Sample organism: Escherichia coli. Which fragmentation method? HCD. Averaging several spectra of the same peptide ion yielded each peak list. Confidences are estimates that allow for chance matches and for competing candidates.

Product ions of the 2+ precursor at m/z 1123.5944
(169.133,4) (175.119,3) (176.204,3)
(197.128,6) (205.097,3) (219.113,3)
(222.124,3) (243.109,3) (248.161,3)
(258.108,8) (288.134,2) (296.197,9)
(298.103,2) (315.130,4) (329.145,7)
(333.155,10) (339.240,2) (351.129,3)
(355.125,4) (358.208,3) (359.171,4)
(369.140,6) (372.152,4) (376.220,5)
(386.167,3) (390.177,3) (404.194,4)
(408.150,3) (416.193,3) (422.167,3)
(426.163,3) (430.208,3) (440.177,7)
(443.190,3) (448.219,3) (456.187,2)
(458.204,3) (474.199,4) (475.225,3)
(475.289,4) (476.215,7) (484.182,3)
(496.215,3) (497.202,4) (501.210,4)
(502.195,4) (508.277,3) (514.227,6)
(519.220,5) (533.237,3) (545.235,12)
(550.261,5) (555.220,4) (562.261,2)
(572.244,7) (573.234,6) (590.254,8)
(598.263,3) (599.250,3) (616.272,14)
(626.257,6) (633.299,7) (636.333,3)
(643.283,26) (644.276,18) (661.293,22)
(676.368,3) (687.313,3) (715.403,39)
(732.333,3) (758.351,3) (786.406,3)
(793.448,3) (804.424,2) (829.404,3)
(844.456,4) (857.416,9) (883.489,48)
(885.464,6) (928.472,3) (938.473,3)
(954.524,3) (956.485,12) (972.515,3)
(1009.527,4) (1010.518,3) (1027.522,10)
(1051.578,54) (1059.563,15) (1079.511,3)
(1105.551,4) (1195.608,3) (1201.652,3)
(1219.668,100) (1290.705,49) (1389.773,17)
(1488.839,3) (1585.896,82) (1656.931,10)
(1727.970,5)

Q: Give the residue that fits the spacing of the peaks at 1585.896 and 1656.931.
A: With a residue mass of 71.037, alanine (A) matches the gap of 71.035.

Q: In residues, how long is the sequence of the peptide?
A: It has 23 residues.

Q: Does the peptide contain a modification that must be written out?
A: Yes, record methylation on E19.

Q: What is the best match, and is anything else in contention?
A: FGQGEAAPVVAPAPAPAPE[Methyl]VQTK
Reliability: 99%

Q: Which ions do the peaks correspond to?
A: y2 248.161, y3 376.220, y4 475.289, y6 715.403, y8 883.489, y9 954.524, y10 1051.578, y12 1219.668, y13 1290.705, y14 1389.773, y15 1488.839, y16 1585.896, y16 2+ 793.448, y17 1656.931, y18 1727.970, b2 205.097, b3 333.155, b4 390.177, b5 519.220, b6 590.254, b7 661.293, b8 758.351, b9 857.416, b10 956.485, b11 1027.522, b13 1195.608, y3-H2O 358.208, y12-H2O 1201.652, b5-H2O 501.210, b5-NH3 502.195, b6-H2O 572.244, b6-NH3 573.234, b7-H2O 643.283, b10-H2O 938.473, a6 562.261, a7 633.299, PV-CO internal 169.133, PV internal 197.128, GQG internal 243.109, GEA internal 258.108, PVV internal 296.197, QGE internal 315.130, GEAA internal 329.145, GQGE internal 372.152, QGEA internal 386.167, PAPE[Methyl]V internal 508.277, PAPE[Methyl]VQ internal 636.333, b7-H2O isotope 644.276

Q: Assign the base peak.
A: mz=1219.668; ion=y12; description=the last 12 residues (PAPAPAPEVQTK), charge 1+

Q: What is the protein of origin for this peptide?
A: Outer membrane protein A (ompA, P0A910), residues 191 to 213.

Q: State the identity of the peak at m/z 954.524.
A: The identity of the m/z 954.524 peak is y9: the last 9 residues (APAPEVQTK), charge 1+.